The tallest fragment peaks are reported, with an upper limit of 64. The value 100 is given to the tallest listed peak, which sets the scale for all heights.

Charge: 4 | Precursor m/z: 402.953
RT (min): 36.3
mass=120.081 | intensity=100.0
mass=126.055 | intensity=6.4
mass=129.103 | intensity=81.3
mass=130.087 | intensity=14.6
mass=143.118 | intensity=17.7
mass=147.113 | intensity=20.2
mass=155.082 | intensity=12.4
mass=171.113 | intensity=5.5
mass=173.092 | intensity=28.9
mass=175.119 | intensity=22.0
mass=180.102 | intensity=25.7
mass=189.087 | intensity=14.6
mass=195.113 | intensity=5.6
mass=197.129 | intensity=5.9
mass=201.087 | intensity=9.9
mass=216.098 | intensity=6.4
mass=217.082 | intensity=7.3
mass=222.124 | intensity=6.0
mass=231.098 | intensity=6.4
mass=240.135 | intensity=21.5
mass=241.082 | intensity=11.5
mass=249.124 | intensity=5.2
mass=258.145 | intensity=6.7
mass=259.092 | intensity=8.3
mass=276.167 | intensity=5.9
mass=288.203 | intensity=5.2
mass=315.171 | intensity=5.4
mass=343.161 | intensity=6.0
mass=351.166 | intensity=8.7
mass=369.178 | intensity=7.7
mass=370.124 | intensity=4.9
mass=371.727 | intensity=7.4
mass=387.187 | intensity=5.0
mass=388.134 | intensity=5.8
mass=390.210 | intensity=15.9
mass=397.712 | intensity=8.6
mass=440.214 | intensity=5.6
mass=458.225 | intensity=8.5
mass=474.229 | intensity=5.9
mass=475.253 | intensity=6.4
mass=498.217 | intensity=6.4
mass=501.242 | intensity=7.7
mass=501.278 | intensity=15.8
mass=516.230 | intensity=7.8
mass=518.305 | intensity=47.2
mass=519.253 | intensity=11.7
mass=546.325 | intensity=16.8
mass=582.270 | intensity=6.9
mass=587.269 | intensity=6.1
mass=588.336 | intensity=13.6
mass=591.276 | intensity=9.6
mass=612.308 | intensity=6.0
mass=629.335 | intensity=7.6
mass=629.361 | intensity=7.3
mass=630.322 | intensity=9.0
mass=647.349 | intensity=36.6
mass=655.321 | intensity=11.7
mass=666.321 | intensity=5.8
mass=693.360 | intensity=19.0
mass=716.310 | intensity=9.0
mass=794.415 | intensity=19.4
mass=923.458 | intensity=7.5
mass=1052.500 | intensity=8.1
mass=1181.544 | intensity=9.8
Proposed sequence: unidentified

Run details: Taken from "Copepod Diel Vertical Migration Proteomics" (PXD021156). Sample conditions: organism: Pleuromamma xiphias; material: whole body (single copepod); setting: open ocean, subtropical Atlantic, plankton tow. The proteins had been digested by trypsin. Acquired on Q Exactive with HCD.